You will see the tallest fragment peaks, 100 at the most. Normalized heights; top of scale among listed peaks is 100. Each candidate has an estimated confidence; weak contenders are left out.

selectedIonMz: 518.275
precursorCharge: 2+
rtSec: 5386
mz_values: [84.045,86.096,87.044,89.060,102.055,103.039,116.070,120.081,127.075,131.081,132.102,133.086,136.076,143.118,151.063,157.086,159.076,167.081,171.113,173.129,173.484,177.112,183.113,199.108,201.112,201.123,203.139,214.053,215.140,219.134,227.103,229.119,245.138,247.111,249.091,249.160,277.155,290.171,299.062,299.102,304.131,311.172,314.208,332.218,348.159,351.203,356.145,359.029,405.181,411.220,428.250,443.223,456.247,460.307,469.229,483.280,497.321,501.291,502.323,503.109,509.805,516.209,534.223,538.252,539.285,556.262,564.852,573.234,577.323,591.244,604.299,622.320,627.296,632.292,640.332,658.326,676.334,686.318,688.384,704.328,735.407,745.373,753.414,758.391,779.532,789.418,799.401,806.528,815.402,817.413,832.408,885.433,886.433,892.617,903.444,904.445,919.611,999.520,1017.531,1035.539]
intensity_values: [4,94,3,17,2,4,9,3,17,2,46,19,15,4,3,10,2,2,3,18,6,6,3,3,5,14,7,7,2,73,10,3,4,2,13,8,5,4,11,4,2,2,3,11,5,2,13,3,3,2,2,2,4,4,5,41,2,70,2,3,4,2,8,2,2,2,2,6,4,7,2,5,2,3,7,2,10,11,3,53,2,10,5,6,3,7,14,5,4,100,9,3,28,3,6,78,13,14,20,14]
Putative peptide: TM(ox)VGEGILSL
Conf.: confident, 99%
Calculated mass: 1034.5318 Da
Matched intensity: 56%
Bonds covered: 8 of 9
Neutral mass: 1034.535 Da
Identified fragments:
m/z 84.045: immonium E-H2O
m/z 86.096: immonium L/I
m/z 102.055: immonium E
m/z 132.102: y1
m/z 143.118: int(GI-CO)
m/z 171.113: int(GI)
m/z 201.123: y2-H2O
m/z 219.134: y2
m/z 247.111: int(M(ox)V)
m/z 249.091: b2
m/z 304.131: int(M(ox)VG)
m/z 314.208: y3-H2O
m/z 332.218: y3
m/z 348.159: b3
m/z 405.181: b4
m/z 502.323: y5
m/z 516.209: b5-H2O
m/z 534.223: b5
m/z 573.234: b6-H2O
m/z 591.244: b6
m/z 640.332: b7-CH4SO
m/z 676.334: a7
m/z 686.318: b7-H2O
m/z 688.384: y7
m/z 704.328: b7
m/z 753.414: b8-CH4SO
m/z 789.418: a8
m/z 799.401: b8-H2O
m/z 817.413: b8
m/z 886.433: b9-H2O
m/z 904.445: b9
m/z 1035.539: precursor

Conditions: Biological source: Homo sapiens. Experimental condition: run type: fraction series; strain: SK-N-MC expressing HLA-A*02:01; material: cells; health: Ewing sarcoma; treatment: untreated; extract: HLA class I peptides (bb7.2 immunoprecipitation); fraction: 8. Enzyme field: none; sample not digested. Instrument: Orbitrap Fusion.